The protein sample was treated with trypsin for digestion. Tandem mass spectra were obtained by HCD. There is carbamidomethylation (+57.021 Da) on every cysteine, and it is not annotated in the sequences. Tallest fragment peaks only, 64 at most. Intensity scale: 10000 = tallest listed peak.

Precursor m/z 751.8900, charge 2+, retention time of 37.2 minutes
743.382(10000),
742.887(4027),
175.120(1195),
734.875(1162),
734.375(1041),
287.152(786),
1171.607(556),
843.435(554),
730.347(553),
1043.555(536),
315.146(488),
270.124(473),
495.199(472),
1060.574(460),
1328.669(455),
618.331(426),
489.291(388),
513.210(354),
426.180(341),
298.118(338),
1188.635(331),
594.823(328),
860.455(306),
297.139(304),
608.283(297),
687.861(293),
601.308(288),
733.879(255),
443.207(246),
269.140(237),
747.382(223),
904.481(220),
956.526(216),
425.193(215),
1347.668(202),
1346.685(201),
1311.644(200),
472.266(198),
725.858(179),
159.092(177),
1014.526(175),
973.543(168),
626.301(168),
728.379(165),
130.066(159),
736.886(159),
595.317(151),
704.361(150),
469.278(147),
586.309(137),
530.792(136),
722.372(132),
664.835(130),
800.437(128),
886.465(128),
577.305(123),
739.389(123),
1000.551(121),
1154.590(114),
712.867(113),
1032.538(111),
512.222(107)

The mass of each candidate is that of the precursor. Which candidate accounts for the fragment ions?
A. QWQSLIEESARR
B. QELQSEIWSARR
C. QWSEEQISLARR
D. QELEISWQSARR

QWQSLIEESARR, candidate A.

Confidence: almost certain, 99%
Ion assignments: y1 = 175.120 | y4 = 489.291 | y5 = 618.331 | y6 = 747.382 | y7 = 860.455 | y8 = 973.543 | y9 = 1060.574 | y9 2+ = 530.792 | y10 = 1188.635 | y10 2+ = 594.823 | y11 2+ = 687.861 | b2 = 315.146 | b3 = 443.207 | b11 = 1328.669 | b11 2+ = 664.835 | y4-NH3 = 472.266 | y5-NH3 = 601.308 | y6-NH3 = 730.347 | y7-NH3 = 843.435 | y8-NH3 = 956.526 | y9-NH3 = 1043.555 | y10-NH3 = 1171.607 | y10-NH3 2+ = 586.309 | b2-H2O = 297.139 | b2-NH3 = 298.118 | b3-H2O = 425.193 | b3-NH3 = 426.180 | b4-H2O = 512.222 | b4-NH3 = 513.210 | b5-NH3 = 626.301 | b11-NH3 = 1311.644 | a2 = 287.152 | p-H2O 2+ = 742.887 | p-NH3 2+ = 743.382 | imm. W = 159.092